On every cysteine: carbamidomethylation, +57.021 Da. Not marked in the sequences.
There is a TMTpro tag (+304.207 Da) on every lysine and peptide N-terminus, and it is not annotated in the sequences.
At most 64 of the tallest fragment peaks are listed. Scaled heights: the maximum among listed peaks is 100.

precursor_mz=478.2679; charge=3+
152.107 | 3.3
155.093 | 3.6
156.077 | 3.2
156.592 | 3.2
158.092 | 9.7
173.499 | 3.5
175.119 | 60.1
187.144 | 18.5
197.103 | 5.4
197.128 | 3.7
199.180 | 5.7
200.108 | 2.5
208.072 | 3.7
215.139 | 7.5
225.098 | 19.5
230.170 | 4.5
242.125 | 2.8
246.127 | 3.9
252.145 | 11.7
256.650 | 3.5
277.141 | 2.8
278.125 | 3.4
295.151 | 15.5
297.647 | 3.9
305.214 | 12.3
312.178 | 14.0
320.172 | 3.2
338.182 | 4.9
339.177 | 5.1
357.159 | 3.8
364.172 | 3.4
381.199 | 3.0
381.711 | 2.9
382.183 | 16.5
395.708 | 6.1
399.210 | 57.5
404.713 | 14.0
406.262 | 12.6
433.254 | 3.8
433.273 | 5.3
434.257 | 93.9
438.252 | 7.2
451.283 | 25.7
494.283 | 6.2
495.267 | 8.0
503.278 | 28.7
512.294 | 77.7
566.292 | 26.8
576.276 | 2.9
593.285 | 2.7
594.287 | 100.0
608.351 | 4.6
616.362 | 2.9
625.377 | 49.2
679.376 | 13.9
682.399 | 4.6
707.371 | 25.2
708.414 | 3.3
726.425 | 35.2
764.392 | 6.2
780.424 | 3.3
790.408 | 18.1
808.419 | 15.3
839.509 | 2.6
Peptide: ECLTLLSHR - high
Modified residues: only the fixed ones | Precursor mass error: -0.7 ppm | Matched intensity: 81% | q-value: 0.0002 | Observed mass: 1431.782 Da
Identified fragments:
mz,ion
156.592,y2^2
158.092,y1-17
175.119,y1
187.144,internal-LT-28
197.103,internal-SH-28
197.128,internal-LT-18
200.108,y3^2
215.139,internal-LT
225.098,internal-SH
256.650,y4^2
295.151,y2-17
305.214,intact tag
312.178,y2
320.172,internal-LSH-18
338.182,internal-LSH
381.199,y3-18
382.183,y3-17
399.210,y3
406.262,a1
434.257,b1
494.283,y4-18
495.267,y4-17
512.294,y4
566.292,a2
576.276,b2-18
594.287,b2
608.351,y5-17
625.377,y5
679.376,a3
707.371,b3
708.414,y6-18
726.425,y6
780.424,a4
790.408,b4-18
808.419,b4
839.509,y7

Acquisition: Organism(s): Rattus norvegicus. Conditions of this sample: material: whole brain. Proteolysis: trypsin. Mass spectrometer: Orbitrap Fusion. Fragmentation method: HCD.